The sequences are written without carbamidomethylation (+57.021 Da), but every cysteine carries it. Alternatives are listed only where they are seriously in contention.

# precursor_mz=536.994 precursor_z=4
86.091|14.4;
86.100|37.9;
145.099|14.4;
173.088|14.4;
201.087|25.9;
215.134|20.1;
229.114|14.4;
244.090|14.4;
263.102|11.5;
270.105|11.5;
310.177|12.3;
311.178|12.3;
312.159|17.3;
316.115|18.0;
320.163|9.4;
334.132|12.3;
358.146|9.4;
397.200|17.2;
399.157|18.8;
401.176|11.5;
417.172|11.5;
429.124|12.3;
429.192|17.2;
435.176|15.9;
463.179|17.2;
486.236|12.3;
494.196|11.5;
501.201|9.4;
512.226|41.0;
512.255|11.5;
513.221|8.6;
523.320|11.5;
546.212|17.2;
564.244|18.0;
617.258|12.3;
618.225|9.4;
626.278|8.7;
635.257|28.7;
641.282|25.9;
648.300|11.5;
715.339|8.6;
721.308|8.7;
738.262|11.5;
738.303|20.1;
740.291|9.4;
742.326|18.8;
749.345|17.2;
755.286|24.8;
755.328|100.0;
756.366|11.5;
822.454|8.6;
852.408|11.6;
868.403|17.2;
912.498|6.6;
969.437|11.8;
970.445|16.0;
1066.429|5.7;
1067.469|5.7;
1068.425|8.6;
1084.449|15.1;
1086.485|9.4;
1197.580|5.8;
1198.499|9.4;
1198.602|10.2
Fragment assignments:
y2 +YK	310.177
y4 +DS	512.226
y5 +E	641.282
y6 +N	755.328
y7 +L	868.403
y8 +T	969.437
y10 +LD	1197.580
b3 +TAF	320.163
b6 +DEA	635.257
y6-NH3	738.303
y9-NH3	1067.469
b4-H2O	417.172
b5-H2O	546.212
b6-H2O	617.258
a2	145.099
internal DEA	316.115
Possible peptides: {"TAFDEAIAELDTLNEDSYK": 0.99}
Calculated monoisotopic mass: 2143.9797 Da
Intensity explained: 35%
Bond coverage: 9 of 18
Protein match: 14-3-3 protein theta (YWHAQ, P27348)
Residues: 194-212
Protein's organism: Homo sapiens
Precursor neutral mass: 2143.947 Da

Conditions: The sample was sourced from Homo sapiens. Experimental condition: strain: 201B7 induced pluripotent stem cell line (passage 32); material: cell lysate tryptic digest. Cleaved with trypsin. Note that the instrument was TripleTOF 5600.